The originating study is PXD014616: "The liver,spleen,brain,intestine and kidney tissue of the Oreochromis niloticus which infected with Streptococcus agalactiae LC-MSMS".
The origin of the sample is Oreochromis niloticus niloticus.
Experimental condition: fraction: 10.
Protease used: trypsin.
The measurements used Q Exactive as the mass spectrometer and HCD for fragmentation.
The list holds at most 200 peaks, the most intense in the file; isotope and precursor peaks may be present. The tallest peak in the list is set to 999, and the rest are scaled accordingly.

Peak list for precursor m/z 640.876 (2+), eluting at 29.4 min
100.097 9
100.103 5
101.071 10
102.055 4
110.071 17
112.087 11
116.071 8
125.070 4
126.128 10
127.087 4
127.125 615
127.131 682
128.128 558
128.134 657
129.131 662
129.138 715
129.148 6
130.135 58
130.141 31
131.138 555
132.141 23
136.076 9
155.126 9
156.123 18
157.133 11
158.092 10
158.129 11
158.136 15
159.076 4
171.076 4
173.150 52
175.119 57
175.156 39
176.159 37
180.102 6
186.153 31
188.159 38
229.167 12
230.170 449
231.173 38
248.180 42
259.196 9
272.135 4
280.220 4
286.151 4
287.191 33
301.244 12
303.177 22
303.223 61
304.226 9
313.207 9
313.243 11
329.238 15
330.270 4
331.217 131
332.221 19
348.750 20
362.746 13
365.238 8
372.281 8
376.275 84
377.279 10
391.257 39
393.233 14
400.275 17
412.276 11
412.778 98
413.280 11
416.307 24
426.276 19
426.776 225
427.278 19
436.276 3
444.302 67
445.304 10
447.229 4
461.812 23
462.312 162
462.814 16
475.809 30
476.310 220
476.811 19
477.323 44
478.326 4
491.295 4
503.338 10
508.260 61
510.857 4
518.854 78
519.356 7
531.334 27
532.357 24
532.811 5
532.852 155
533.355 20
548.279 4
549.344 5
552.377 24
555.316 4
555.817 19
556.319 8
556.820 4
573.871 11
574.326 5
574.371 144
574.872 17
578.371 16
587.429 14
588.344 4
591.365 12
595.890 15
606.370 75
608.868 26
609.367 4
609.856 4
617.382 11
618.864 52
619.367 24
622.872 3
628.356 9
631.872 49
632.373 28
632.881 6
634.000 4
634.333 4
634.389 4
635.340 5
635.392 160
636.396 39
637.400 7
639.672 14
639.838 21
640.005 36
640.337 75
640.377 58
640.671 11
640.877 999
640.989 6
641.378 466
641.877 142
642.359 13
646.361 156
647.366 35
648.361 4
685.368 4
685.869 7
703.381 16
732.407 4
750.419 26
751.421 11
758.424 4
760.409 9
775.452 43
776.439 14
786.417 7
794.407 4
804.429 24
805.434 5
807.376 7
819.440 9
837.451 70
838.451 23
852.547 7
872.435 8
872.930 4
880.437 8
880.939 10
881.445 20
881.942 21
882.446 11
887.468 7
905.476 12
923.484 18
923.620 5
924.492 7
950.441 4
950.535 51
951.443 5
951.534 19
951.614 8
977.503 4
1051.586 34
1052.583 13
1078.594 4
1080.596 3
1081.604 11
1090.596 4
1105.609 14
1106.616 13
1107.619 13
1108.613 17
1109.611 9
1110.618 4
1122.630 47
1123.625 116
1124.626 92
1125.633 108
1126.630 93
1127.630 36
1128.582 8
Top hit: [TMT6plex]-TLSDGTTK[TMT6plex] (prob. 99%)
PTMs: a TMT 6/10/11-plex tag on the N-terminus and a TMT 6/10/11-plex tag on K8 | Theoretical neutral mass: 1279.7389 Da | Explained intensity: 69% | Cleavages seen: 7 of 7 | Protein: Family with sequence similarity 49 member Bb (CYRIB, A0A669CXH0) | Protein positions: 276-283 | Measured neutral mass: 1279.737 Da | Order taken from the database: none
Marked peaks: 126.128 = reporter, 127.125 = reporter, 127.131 = reporter, 128.128 = reporter, 128.134 = reporter, 129.131 = reporter, 129.138 = reporter, 130.135 = reporter, 130.141 = reporter, 131.138 = reporter, 132.141 = reporter+i, 230.170 = tag ion, 231.173 = tag ion+i, 303.223 = a1, 304.226 = a1+i, 331.217 = b1, 332.221 = b1+i, 376.275 = y1, 377.279 = y1+i, 416.307 = a2, 444.302 = b2, 445.304 = b2+i, 477.323 = y2, 478.326 = y2+i, 503.338 = a3, 531.334 = b3, 578.371 = y3, 617.382 = y4-H2O, 628.356 = b4-H2O, 631.872 = prec-H2O(2+), 632.373 = prec-H2O(2+)+i, 635.392 = y4, 636.396 = y4+i, 637.400 = y4+2i, 640.877 = prec(2+), 641.378 = prec(2+)+i, 641.877 = prec(2+)+2i, 646.361 = b4, 647.366 = b4+i, 685.368 = b5-H2O, 703.381 = b5, 732.407 = y5-H2O, 750.419 = y5, 751.421 = y5+i, 776.439 = a6, 786.417 = b6-H2O, 804.429 = b6, 805.434 = b6+i, 819.440 = y6-H2O, 837.451 = y6, 838.451 = y6+i, 887.468 = b7-H2O, 905.476 = b7, 950.535 = y7, 951.534 = y7+i